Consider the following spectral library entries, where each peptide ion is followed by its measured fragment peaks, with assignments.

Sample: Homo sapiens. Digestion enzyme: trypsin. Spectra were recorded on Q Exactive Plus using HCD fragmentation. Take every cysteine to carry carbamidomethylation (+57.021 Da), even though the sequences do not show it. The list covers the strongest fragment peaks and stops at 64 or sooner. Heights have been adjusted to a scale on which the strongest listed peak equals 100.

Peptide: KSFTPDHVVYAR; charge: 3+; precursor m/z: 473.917
508.2869,100% = y4
129.1020,80%
101.0710,64%
110.0713,62% = H immonium
731.4034,57%
956.4910,56% = y8
478.7505,54% = y8++
618.3191,50%
818.4343,43%
607.3552,42% = y5
288.2022,40%
175.1185,33% = y1
171.0761,32%
646.3214,32% = y11++
207.1122,31% = internal SF-CO
676.3253,30% = b6
372.7106,27% = y6++
235.1069,25% = internal SF
409.2187,24% = y3
529.2745,23% = y9++
489.2769,21%
744.4148,19% = y6
216.0973,19%
407.1975,18% = b7++
157.1332,18%
136.0750,16% = Y immonium
393.2003,15%
120.0808,15% = F immonium
567.7491,15%
617.2830,15%
198.0864,13%
382.2322,13%
520.2702,13% = y9-H2O++
859.4366,12% = y7
813.3834,12% = b7
828.4117,11%
637.3143,11% = y11-H2O++
188.1027,11%
215.1392,10%
171.1123,10%
147.1123,10%
221.1275,10%
430.2209,10% = y7++
469.7449,10% = y8-H2O++
143.1177,10%
185.1282,9%
336.1542,9% = internal SFT
403.2313,9%
130.0862,6%
143.0813,5%
142.9384,5%
Confidence: 99%